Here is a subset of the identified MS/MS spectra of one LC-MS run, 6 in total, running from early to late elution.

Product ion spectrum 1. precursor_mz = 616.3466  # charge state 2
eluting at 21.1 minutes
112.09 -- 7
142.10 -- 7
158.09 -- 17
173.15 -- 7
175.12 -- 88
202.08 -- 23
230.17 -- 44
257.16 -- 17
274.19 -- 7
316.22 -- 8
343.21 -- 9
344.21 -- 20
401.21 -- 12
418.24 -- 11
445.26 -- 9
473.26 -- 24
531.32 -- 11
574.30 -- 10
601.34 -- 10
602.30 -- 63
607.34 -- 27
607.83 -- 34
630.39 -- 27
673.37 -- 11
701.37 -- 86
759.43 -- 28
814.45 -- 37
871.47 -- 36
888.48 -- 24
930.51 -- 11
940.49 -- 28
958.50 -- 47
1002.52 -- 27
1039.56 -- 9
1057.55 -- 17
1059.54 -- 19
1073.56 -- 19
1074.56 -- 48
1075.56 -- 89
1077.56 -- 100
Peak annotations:
175.12,y1
274.19,y2
418.24,y4
531.32,y5
630.39,y6
759.43,y7
888.48,y8
344.21,b1
473.26,b2
602.30,b3
701.37,b4
814.45,b5
871.47,b6
958.50,b7
158.09,y1-NH3
257.16,y2-NH3
343.21,y3-H2O
401.21,y4-NH3
940.49,b7-H2O
1039.56,b8-H2O
316.22,a1
445.26,a2
574.30,a3
673.37,a4
930.51,a7
607.34,prec-H2O++
607.83,prec-NH3++
112.09,immonium R-NH3
230.17,whole tag
Leading candidate: [TMT6plex]-NEEVLGSVR
How sure: 0.99
Also possible: none found
Elemental formula: C49[13C]4H91N14[15N]O18 | Residues whose order the peaks leave open: none

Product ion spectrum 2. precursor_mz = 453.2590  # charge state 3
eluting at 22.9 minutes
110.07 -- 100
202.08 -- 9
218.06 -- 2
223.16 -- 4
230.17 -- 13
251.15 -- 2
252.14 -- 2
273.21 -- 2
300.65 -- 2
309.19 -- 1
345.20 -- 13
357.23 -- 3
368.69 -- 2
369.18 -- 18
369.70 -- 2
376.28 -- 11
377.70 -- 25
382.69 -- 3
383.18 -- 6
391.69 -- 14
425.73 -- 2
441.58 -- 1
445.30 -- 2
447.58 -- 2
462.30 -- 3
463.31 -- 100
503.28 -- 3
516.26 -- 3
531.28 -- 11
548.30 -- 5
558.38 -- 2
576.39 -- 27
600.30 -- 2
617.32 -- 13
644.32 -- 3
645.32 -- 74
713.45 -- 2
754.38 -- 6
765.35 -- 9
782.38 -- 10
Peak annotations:
376.28,y1
463.31,y2
576.39,y3
713.45,y4
357.23,y4++
345.20,b1
531.28,b2
645.32,b3
782.38,b4
391.69,b4++
445.30,y2-H2O
223.16,y2-H2O++
558.38,y3-H2O
765.35,b4-NH3
382.69,b4-H2O++
383.18,b4-NH3++
503.28,a2
617.32,a3
754.38,a4
447.58,prec-NH3+++
251.15,internal-HI
110.07,immonium H
230.17,whole tag
Leading candidate: [TMT6plex]-DWNHISK[TMT6plex]
How sure: 0.99
Also possible: none found
Elemental formula: C56[13C]8H98N14[15N]2O16 | Residues whose order the peaks leave open: none

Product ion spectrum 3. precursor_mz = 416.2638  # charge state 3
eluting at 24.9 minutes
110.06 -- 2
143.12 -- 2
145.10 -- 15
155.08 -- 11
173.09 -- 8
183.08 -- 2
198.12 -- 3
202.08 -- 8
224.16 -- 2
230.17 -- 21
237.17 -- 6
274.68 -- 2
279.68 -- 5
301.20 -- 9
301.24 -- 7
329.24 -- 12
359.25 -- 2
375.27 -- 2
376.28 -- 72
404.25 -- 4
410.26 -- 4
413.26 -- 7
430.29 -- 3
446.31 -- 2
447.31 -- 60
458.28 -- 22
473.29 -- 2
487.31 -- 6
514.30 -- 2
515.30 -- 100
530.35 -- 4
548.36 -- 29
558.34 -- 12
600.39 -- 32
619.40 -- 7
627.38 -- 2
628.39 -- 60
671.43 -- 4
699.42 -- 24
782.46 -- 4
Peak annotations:
376.28,y1
447.31,y2
224.16,y2++
548.36,y3
274.68,y3++
619.40,y4
329.24,b1
458.28,b2
515.30,b3
628.39,b4
699.42,b5
359.25,y1-NH3
530.35,y3-H2O
301.20,y4-H2O++
782.46,b6-H2O
301.24,a1
430.29,a2
487.31,a3
600.39,a4
671.43,a5
410.26,prec-H2O+++
145.10,internal-AT-CO
155.08,internal-AT-H2O
173.09,internal-AT
230.17,whole tag
Leading candidate: [TMT6plex]-VEGLATAK[TMT6plex]
How sure: 0.99
Also possible: none found
Elemental formula: C50[13C]8H101N11[15N]2O16 | Residues whose order the peaks leave open: none

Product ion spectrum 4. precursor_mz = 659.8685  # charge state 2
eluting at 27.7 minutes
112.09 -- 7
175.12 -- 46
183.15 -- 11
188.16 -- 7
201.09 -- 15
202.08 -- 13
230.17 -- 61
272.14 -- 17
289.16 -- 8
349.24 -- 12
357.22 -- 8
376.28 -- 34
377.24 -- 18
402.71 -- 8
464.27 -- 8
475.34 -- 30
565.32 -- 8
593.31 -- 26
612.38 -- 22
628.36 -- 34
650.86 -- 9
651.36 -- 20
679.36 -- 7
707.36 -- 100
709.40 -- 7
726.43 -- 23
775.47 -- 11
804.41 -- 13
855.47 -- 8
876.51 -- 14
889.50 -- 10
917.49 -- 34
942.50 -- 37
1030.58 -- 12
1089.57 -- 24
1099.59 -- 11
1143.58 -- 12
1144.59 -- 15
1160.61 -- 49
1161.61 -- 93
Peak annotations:
175.12,y1
289.16,y2
612.38,y5
726.43,y6
855.47,y7
942.50,y8
377.24,b1
464.27,b2
593.31,b3
707.36,b4
804.41,b5
917.49,b6
1030.58,b7
272.14,y2-NH3
709.40,y6-NH3
349.24,a1
565.32,a3
679.36,a4
889.50,a6
650.86,prec-H2O++
651.36,prec-NH3++
112.09,immonium R-NH3
230.17,whole tag
Leading candidate: [TMT6plex]-FSENPIINR
How sure: 0.99
Also possible: none found
Elemental formula: C56[13C]4H96N15[15N]O17 | Residues whose order the peaks leave open: none

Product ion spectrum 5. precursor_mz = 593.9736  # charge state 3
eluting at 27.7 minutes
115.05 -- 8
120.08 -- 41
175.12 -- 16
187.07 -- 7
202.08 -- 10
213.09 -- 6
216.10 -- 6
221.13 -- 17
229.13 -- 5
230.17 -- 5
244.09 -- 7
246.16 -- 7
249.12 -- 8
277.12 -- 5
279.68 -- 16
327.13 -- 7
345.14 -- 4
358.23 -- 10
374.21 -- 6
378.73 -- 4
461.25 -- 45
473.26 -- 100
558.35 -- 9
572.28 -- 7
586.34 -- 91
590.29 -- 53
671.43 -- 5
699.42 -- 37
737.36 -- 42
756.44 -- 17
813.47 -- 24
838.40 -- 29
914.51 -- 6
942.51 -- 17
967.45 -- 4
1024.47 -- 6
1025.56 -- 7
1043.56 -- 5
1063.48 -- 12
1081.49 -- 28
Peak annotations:
175.12,y1
246.16,y2
374.21,y3
461.25,y4
590.29,y5
737.36,y6
838.40,y7
967.45,y8
1024.47,y9
1081.49,y10
358.23,b1
473.26,b2
586.34,b3
699.42,b4
756.44,b5
813.47,b6
942.51,b7
1043.56,b8
229.13,y2-NH3
572.28,y5-H2O
1063.48,y10-H2O
558.35,a3
671.43,a4
914.51,a7
115.05,internal-GG
187.07,internal-GE
216.10,internal-SQ
221.13,internal-TF-CO
244.09,internal-GGE
249.12,internal-TF
277.12,internal-FE
327.13,internal-ESQ-H2O
345.14,internal-ESQ
120.08,immonium F
230.17,whole tag
Leading candidate: [TMT6plex]-QDIIGGETFESQAR
How sure: 0.85
Also possible: [TMT6plex]-QDILGGETFESQAR (prob. 0.15)
The sequence fits with Ile and with Leu.
Elemental formula: C73[13C]4H123N20[15N]O27 | Residues whose order the peaks leave open: none

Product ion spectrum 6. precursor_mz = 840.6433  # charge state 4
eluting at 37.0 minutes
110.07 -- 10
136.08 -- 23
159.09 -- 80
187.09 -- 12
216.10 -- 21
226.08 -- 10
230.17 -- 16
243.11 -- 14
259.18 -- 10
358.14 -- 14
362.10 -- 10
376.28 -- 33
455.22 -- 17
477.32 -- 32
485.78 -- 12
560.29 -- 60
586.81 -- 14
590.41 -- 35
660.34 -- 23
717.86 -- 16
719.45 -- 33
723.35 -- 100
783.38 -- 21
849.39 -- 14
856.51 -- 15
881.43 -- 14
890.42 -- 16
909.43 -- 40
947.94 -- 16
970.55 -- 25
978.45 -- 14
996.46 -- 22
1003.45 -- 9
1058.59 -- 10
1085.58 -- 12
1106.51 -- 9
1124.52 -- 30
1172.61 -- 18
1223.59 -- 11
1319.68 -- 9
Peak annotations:
376.28,y1
477.32,y2
590.41,y3
719.45,y4
856.51,y5
970.55,y7
485.78,y7++
1085.58,y8
1172.61,y9
586.81,y9++
1319.68,y10
660.34,y10++
717.86,y11++
783.38,y12++
890.42,y14++
947.94,y15++
560.29,b3
723.35,b4
909.43,b5
996.46,b6
1124.52,b7
1223.59,b8
1003.45,y16-NH3++
978.45,b6-H2O
1106.51,b7-H2O
881.43,a5
216.10,internal-SQ
243.11,internal-NQ
358.14,internal-NQD
362.10,internal-DMD
110.07,immonium H
136.08,immonium Y
159.09,immonium W
230.17,whole tag
Leading candidate: [TMT6plex]-SQDYWSQVNQDVDMDFSDGGHELTK[TMT6plex]
How sure: 0.99
Also possible: none found
Elemental formula: C139[13C]8H217N35[15N]2O51S | Residues whose order the peaks leave open: S1-D3, N9-Q10, V12-D13

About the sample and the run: The sample is from Chryseobacterium sp. P567. Conditions of this sample: strain: WX1; material: cells; time: 24 h; medium: doxycycline degradation medium. Digestion was done with trypsin. Fragmentation was carried out by HCD, with Orbitrap Exploris 480 as the instrument.